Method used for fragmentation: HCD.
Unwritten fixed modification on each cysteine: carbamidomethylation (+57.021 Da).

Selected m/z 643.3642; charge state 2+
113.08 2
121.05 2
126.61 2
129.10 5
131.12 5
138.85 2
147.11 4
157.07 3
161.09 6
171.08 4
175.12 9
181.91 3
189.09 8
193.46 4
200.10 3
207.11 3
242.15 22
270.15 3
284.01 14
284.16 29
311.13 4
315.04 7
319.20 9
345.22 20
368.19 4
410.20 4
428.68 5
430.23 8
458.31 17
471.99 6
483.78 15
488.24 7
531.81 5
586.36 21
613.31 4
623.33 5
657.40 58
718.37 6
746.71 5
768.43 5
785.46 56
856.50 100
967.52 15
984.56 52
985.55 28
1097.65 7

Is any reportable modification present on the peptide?
The answer is no.

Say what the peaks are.
175.12  y1
345.22  y3
458.31  y4
586.36  y5
657.40  y6
785.46  y7
856.50  y8
984.56  y9
1097.65  y10
189.09  b2
430.23  b4
768.43  y7-NH3
967.52  y9-NH3
171.08  b2-H2O
284.16  b3-H2O
161.09  a2
200.10  internal QA
242.15  internal LQ

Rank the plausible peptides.
TSLQAQAQLGLR [very strong, 99%]

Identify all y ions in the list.
y1, y3, y4, y5, y6, y7, y8, y9 and y10.

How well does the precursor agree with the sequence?
Theory gives m/z 643.3648; the error is then -0.9 ppm.